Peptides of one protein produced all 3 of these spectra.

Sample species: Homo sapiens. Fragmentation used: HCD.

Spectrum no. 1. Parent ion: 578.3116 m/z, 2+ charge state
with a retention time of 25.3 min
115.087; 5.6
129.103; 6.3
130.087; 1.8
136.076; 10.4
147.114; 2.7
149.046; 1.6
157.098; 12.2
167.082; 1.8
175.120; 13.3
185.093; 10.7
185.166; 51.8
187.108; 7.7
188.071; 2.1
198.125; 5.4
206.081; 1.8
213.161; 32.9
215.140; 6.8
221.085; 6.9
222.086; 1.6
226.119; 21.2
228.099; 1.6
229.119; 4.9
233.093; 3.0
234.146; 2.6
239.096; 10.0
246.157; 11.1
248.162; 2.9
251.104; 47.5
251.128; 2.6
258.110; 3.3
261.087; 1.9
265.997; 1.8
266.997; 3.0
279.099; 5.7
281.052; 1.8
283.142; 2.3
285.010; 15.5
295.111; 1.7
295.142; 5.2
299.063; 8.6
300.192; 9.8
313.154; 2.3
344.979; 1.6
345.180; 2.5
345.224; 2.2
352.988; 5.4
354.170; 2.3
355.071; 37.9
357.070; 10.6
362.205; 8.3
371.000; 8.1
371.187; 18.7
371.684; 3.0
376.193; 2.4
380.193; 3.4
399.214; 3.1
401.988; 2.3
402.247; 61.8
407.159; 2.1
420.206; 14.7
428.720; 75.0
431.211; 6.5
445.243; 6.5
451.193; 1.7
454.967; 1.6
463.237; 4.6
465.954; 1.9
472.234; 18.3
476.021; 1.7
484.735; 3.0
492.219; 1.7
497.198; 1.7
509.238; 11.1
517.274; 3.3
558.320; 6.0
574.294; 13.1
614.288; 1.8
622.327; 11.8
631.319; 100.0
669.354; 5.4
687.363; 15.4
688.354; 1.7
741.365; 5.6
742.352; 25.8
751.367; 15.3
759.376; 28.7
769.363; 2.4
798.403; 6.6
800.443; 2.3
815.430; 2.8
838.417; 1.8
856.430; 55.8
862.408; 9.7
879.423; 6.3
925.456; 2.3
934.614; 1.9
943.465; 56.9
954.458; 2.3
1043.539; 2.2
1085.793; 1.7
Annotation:
mz,ion
175.120,y1
246.157,y2
345.224,y3
402.247,y4
517.274,y5
574.294,y6
631.319,y7
759.376,y8
380.193,y8^2
856.430,y9
428.720,y9^2
943.465,y10
472.234,y10^2
213.161,b2
300.192,b3
614.288,y7-NH3
741.365,y8-H2O
742.352,y8-NH3
371.187,y8-H2O^2
838.417,y9-H2O
420.206,y9-NH3^2
925.456,y10-H2O
622.327,b7-NH3
185.166,a2
129.103,internal GV-CO
157.098,internal GV
167.082,internal SP-H2O
185.093,internal SP
187.108,internal VS
198.125,internal PQ-CO
226.119,internal PQ
283.142,internal PQG
295.142,internal SPQ-H2O
313.154,internal SPQ
Potential peptides:
1. LVSPQGGDGVAR: secure

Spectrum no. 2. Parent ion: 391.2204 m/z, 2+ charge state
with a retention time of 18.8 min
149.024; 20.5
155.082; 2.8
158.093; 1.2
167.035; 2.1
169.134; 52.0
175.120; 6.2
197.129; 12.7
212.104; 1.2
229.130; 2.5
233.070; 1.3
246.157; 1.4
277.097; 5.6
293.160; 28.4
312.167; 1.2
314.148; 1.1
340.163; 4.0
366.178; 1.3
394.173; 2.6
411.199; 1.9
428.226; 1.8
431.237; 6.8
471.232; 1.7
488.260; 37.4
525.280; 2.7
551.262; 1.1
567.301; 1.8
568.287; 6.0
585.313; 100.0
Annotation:
mz,ion
175.120,y1
246.157,y2
431.237,y4
488.260,y5
585.313,y6
293.160,y6^2
197.129,b2
158.093,y1-NH3
229.130,y2-NH3
471.232,y5-NH3
568.287,y6-NH3
169.134,a2
155.082,internal PG
212.104,internal PGG
314.148,internal GGQA
340.163,internal PGGQ
411.199,internal PGGQA
Potential peptides:
1. PVPGGQAR: secure

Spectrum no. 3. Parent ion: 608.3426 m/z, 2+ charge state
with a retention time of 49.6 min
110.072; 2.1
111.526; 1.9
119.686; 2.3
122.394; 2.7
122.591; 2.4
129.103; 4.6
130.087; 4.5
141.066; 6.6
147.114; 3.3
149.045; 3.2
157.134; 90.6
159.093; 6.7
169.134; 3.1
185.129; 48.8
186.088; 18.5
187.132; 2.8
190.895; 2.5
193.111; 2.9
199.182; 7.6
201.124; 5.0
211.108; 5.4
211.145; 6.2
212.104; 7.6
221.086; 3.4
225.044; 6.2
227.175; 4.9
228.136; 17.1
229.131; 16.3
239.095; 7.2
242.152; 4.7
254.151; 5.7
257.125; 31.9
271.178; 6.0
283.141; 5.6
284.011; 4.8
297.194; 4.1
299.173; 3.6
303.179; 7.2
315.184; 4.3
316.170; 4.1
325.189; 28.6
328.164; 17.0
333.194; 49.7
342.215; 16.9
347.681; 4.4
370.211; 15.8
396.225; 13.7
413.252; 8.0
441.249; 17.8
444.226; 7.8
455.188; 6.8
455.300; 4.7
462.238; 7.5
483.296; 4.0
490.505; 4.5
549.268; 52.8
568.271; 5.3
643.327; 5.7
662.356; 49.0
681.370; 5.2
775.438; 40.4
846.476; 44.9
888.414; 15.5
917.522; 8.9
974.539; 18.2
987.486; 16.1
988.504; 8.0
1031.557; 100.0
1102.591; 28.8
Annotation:
mz,ion
147.114,y1
333.194,y2
462.238,y3
549.268,y4
662.356,y5
775.438,y6
846.476,y7
917.522,y8
974.539,y9
1031.557,y10
1102.591,y11
185.129,b2
242.152,b3
299.173,b4
370.211,b5
441.249,b6
129.103,y1-H2O
130.087,y1-NH3
315.184,y2-H2O
316.170,y2-NH3
444.226,y3-H2O
157.134,a2
271.178,a4
342.215,a5
413.252,a6
186.088,internal AGG
199.182,internal LL-CO
201.124,internal LS
227.175,internal LL
257.125,internal AGGA
159.093,immonium W
Potential peptides:
1. LAGGAALLSEWK: secure

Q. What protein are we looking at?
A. Sphingomyelin phosphodiesterase 3 (SMPD3, Q9NY59).

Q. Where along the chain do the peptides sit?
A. LAGGAALLSEWK (105-116), LVSPQGGDGVAR (187-198), PVPGGQAR (261-268).

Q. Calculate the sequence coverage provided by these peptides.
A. 32 of 655 residues; coverage 5%.